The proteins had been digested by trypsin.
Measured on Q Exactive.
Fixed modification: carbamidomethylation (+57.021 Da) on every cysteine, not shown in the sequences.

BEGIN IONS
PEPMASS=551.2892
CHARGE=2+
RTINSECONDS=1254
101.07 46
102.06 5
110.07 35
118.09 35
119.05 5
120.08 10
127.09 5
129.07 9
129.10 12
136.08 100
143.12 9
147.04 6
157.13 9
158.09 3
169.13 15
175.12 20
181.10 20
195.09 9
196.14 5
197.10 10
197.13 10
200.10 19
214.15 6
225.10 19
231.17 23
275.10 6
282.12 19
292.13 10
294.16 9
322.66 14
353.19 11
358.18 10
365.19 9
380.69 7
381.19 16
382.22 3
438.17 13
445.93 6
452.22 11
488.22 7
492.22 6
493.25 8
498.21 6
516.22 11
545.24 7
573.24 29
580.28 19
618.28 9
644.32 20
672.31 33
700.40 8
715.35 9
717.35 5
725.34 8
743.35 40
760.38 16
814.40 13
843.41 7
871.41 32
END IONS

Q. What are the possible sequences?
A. YQSHGVAQIV, 0.99

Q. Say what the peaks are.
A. 101.07 Imm-Q; 110.07 Imm-H; 118.09 y1; 136.08 Imm-Y; 195.09 internal HG; 197.10 internal SH-CO; 200.10 internal AQ; 225.10 internal SH; 231.17 y2; 275.10 b2-NH3; 282.12 internal SHG; 292.13 b2; 294.16 internal HGV; 365.19 internal HGVA; 381.19 internal SHGV; 488.22 a4; 498.21 b4-H2O; 516.22 b4; 545.24 a5; 573.24 b5; 644.32 a6; 672.31 b6; 715.35 a7; 725.34 b7-H2O; 743.35 b7; 843.41 a8; 871.41 b8

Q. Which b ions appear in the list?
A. b2, b4, b5, b6, b7 and b8.

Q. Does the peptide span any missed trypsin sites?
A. None were missed.